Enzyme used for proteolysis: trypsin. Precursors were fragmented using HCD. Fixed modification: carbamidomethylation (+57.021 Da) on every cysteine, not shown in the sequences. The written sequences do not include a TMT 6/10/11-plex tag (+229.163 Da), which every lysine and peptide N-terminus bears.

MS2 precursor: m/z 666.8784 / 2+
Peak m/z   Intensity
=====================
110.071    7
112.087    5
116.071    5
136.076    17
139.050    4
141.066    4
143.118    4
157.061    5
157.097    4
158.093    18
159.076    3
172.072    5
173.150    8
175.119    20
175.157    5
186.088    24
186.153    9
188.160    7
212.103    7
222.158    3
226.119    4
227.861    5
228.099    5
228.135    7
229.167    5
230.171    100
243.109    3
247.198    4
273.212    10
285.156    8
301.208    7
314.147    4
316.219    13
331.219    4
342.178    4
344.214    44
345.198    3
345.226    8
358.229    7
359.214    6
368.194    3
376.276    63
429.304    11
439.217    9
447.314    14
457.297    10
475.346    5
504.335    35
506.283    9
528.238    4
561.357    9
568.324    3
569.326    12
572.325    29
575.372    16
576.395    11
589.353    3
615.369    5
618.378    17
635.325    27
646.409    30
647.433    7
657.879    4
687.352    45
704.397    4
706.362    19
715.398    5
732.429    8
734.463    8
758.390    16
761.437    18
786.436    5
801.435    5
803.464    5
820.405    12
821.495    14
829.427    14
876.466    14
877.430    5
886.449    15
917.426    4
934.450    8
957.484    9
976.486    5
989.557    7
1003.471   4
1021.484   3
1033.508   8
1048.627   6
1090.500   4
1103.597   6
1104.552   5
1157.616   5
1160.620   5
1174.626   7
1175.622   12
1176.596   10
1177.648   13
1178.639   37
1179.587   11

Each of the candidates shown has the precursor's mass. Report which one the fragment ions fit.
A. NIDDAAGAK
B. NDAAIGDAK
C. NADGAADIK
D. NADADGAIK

Answer: A

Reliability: almost certain
Annotated peaks:
- cleaved tag, 230.17
- a1, 316.22
- b1, 344.21
- y1, 376.28
- a2, 429.30
- y2, 447.31
- b2, 457.30
- y3, 504.34
- b3, 572.33
- y4, 575.37
- y5, 646.41
- precursor-H2O²⁺, 657.88
- b4, 687.35
- b5, 758.39
- y6, 761.44
- a6, 801.44
- b6, 829.43
- y7, 876.47
- b7, 886.45
- b8, 957.48
- y8, 989.56